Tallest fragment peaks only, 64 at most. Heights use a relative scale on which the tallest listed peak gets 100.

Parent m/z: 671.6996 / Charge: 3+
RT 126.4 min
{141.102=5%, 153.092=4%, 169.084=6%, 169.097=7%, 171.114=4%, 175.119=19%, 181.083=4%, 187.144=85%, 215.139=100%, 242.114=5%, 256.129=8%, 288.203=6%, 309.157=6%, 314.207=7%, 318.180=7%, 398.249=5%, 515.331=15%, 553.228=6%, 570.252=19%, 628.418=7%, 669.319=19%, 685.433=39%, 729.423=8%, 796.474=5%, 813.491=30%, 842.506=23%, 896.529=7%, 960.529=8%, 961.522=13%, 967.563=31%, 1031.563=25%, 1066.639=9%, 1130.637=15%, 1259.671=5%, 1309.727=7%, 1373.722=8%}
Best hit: TLVPASANEVAM[Oxidation]QGLNLLR
Estimated confidence: almost certain, 99%
PTMs: oxidation on M12
Chemical formula: C86H149N25O28S
Theoretical neutral mass: 2012.0725 Da
Mass error: +2.2 ppm
Matched intensity: 82%
Bonds covered: 13 of 18
Protein: PCI domain-containing protein (CHLRE_17g708300v5, A0A2K3CPH2)
Protein positions: 95-113
Neutral mass: 2012.077 Da
Stretches of unproven order: T1-L2, P4-A7, N16-L17
Fragment assignments: int(PA-CO) at 141.102; int(PA) at 169.097; int(VA) at 171.114; y1 at 175.119; a2 at 187.144; b2 at 215.139; int(PAS) at 256.129; y2 at 288.203; b3 at 314.207; y4 at 515.331; int(PASANE) at 570.252; y5 at 628.418; y6 at 685.433; y7-NH3 at 796.474; y7 at 813.491; y8-CH4SO at 896.529; y8 at 960.529; y9-CH4SO at 967.563; y9 at 1031.563; y10-CH4SO at 1066.639; y10 at 1130.637; y11 at 1259.671; y12-CH4SO at 1309.727; y12 at 1373.722

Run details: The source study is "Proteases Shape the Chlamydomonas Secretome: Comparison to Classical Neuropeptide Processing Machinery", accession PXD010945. This one is from Chlamydomonas reinhardtii. Conditions of this sample: material: soluble secretome of mating gametes; extract: SDS-PAGE gel slice, tryptic digest. Proteins were cut into peptides with trypsin. These spectra were measured on Orbitrap Fusion.